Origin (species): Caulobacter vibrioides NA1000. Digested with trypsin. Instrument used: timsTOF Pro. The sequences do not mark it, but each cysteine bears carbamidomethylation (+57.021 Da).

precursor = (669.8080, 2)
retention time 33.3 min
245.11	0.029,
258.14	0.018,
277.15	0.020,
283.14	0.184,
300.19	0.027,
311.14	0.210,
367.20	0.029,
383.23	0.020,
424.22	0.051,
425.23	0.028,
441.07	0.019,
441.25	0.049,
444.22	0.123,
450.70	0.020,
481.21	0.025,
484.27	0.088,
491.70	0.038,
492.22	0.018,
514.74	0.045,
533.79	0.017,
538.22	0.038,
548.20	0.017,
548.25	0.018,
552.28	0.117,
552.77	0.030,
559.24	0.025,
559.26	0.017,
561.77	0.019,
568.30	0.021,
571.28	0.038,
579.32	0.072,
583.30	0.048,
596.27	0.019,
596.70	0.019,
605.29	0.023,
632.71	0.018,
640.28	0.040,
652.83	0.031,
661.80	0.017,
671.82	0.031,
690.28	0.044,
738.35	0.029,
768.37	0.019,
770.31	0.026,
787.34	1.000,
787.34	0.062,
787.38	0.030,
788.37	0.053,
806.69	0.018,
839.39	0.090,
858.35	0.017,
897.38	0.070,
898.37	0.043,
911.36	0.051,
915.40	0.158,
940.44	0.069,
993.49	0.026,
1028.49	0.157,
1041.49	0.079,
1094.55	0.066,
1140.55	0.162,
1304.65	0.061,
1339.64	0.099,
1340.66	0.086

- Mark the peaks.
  {"444.22": "y4", "559.24": "y5", "690.28": "y6", "787.34": "y7", "915.40": "y8", "1028.49": "y9", "514.74": "y9^2+", "596.27": "y10^2+", "311.14": "b2", "424.22": "b3", "552.28": "b4", "770.31": "y7-NH3", "897.38": "y8-H2O", "898.37": "y8-NH3", "283.14": "a2"}

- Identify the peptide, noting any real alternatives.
  FYLQPMDGPDR
Confidence in the match: confident, 99%

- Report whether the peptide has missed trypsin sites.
  Missed sites: 0.

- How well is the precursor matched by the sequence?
  Theoretical m/z 669.8110; mass error -4.5 ppm.

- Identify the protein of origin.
  7-carboxy-7-deazaguanine synthase (queE, Q9A3P3), residues 170 to 180.

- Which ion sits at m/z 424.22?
  Peak at m/z 424.22, assigned b3: the first 3 residues (FYL), charge 1+.